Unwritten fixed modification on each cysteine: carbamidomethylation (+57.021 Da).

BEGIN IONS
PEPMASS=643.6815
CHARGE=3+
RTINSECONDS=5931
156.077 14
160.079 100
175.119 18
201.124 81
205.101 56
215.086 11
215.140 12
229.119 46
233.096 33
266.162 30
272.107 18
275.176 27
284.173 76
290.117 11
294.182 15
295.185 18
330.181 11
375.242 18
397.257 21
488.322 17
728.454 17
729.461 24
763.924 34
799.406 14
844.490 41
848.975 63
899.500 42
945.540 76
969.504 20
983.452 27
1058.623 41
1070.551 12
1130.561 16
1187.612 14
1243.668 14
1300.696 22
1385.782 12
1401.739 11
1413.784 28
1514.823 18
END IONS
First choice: MTGIADRLDIDFAIIHK [good]
Precursor mass error: +1.9 ppm
Explained intensity: 35%
From protein: ribose-phosphate diphosphokinase (733021, Q1HPL4)
Residues the ladder does not order: A5-D11, F12-I14, H16-K17
Peak labels:
284.173,y_2
397.257,y_3
728.454,y_6
763.924,y_13^2
848.975,y_15^2
899.500,y_16^2
233.096,b_2
290.117,b_3
266.162,y_2-18
215.086,b_2-18
272.107,b_3-18
205.101,a_2
Likely interfering peptide: DILTDQLITVR, 2+, precursor 643.87. Ions: y_1 175.119, b_2 229.119, y_4 488.322, y_6 729.461, y_7 844.490, y_8 945.540, y_9 1058.623

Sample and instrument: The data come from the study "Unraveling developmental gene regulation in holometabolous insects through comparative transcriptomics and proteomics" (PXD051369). Taxon: Bombyx mori. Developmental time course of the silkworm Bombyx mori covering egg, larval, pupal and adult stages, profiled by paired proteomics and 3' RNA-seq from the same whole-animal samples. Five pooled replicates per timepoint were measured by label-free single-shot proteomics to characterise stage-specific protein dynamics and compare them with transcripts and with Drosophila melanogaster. Experimental condition: material: whole animal; time: pupa, day 3 post-pupation; stage: pupa. Protein cleavage by trypsin. Instrument: Orbitrap Exploris 480; fragmentation: HCD.